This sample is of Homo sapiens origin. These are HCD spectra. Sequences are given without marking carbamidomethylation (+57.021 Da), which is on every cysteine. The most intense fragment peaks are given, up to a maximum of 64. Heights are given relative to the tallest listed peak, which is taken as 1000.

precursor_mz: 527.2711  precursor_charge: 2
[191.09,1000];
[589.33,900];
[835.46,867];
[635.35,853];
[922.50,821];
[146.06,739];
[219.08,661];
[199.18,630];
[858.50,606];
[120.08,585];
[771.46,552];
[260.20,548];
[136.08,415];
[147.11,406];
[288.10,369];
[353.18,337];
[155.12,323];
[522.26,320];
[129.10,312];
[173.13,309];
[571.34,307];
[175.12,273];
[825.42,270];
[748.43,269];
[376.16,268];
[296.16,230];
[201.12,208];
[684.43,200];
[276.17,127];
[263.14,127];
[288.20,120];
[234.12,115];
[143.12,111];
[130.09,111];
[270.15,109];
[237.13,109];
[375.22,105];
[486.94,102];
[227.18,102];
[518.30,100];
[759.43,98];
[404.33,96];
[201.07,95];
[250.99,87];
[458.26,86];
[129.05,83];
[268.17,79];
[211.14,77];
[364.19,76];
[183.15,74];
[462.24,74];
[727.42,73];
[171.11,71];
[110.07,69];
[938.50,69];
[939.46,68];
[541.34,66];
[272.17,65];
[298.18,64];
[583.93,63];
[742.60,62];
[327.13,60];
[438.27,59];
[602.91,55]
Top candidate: MSSLLM(+15.99)DLK
P(correct): 99%
Formula: C44H80N10O15S2 | Theoretical neutral mass: 1052.5246 Da | Error: +2.9 ppm | Share of listed intensity explained: 51% | Bonds covered: 8 of 8 | Order taken from the database: none
Fragment assignments: 147.11 = y(1) | 260.20 = y(2) | 375.22 = y(3) | 522.26 = y(4) | 635.35 = y(5) | 748.43 = y(6) | 835.46 = y(7) | 922.50 = y(8) | 219.08 = b(2) | 129.10 = y(1)-18 | 130.09 = y(1)-17 | 458.26 = y(4)-64 | 684.43 = y(6)-64 | 771.46 = y(7)-64 | 858.50 = y(8)-64 | 201.07 = b(2)-18 | 288.10 = b(3)-18 | 191.09 = a(2) | 376.16 = int(LM(+15.99)D)